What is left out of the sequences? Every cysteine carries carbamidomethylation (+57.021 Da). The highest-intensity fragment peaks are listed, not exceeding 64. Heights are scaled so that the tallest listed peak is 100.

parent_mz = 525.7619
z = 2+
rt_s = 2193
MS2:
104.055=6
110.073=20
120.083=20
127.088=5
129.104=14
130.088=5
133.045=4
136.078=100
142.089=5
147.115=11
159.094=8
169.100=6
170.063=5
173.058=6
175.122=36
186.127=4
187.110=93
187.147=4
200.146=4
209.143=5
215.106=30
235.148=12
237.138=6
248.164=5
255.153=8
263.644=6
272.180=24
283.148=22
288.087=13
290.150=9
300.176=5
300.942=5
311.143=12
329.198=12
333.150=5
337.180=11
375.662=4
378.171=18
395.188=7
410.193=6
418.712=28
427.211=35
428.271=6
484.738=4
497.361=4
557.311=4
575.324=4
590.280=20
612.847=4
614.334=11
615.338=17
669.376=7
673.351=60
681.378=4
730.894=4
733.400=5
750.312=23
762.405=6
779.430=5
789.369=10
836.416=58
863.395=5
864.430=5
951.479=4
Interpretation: DVYFVHDR (almost certain)
Calculated monoisotopic mass: 1049.4930 Da
Precursor mass error: +15.4 ppm
Share of listed intensity explained: 62%
Bonds covered: 6 of 7
Protein's organism: Brochothrix thermosphacta
Observed mass: 1049.509 Da
Interpreted peaks: 175.122 -> y1, 290.150 -> y2, 427.211 -> y3, 263.644 -> y4++, 673.351 -> y5, 337.180 -> y5++, 836.416 -> y6, 418.712 -> y6++, 215.106 -> b2, 378.171 -> b3, 187.110 -> a2, 209.143 -> int VH-CO, 237.138 -> int VH, 283.148 -> int YF-CO, 311.143 -> int YF, 110.073 -> imm(H), 120.083 -> imm(F), 136.078 -> imm(Y)

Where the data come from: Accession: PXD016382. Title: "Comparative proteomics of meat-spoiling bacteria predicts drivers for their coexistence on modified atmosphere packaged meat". Enzyme used for proteolysis: trypsin. These are HCD spectra acquired on Q Exactive HF-X.